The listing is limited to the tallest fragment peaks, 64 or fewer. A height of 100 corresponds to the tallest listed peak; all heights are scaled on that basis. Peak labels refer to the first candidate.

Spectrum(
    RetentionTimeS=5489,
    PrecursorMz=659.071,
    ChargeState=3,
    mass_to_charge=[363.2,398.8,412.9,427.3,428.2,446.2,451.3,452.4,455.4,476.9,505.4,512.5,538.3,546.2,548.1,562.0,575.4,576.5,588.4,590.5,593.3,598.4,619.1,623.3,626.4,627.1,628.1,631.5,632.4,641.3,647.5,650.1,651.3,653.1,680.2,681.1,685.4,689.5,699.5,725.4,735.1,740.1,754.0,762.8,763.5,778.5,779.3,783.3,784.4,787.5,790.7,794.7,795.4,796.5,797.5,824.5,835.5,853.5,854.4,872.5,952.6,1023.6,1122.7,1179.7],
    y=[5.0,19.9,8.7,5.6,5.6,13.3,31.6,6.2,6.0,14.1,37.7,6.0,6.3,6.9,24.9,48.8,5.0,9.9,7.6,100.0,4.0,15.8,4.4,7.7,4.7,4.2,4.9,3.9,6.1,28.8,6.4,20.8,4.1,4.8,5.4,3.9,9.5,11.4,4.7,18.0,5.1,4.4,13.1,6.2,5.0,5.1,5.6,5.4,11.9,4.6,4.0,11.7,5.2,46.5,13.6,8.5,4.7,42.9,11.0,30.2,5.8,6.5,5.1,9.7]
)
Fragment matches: {"363.2": "b(4)++", "398.8": "y(4)++", "412.9": "b(5)++", "427.3": "y(5)++", "451.3": "y(1)", "452.4": "y(1) isotope", "476.9": "b(6)++", "505.4": "b(7)++", "512.5": "y(7)++", "562.0": "b(8)++", "576.5": "y(8)++", "590.5": "b(9)++", "598.4": "y(2)", "626.4": "b(3)", "689.5": "b(11)++", "699.5": "y(3)", "725.4": "b(4)", "754.0": "b(12)-H2O++", "778.5": "y(4)-H2O", "796.5": "y(4)", "797.5": "y(4) isotope", "824.5": "b(5)", "835.5": "y(5)-H2O", "853.5": "y(5)", "854.4": "y(5) isotope", "952.6": "b(6)", "1023.6": "y(7)", "1122.7": "b(8)", "1179.7": "b(9)"}
Candidate peptides:
1. [TMTpro]-LHAVVQGLGPTFK[TMTpro] (confident)
PTMs: a TMTpro tag on the N-terminus and a TMTpro tag on K13
Molecular formula: C80[13C]14H153N19[15N]4O22
Theoretical neutral mass: 1974.1912 Da
Measured neutral mass: 1974.191 Da
Residues whose order the peaks leave open: L1-A3

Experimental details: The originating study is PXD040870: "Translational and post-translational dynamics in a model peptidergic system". The sample material stems from Rattus norvegicus. Sample conditions: strain: Sprague Dawley; material: supraoptic nucleus (neuronal cell bodies); group: treatments mixed within TMT plex: control and 48 h water deprivation; fraction: 13. Protease: trypsin. Acquisition: CID on Orbitrap Fusion Lumos. Low-resolution MS/MS; allow 0.5 m/z on fragment masses.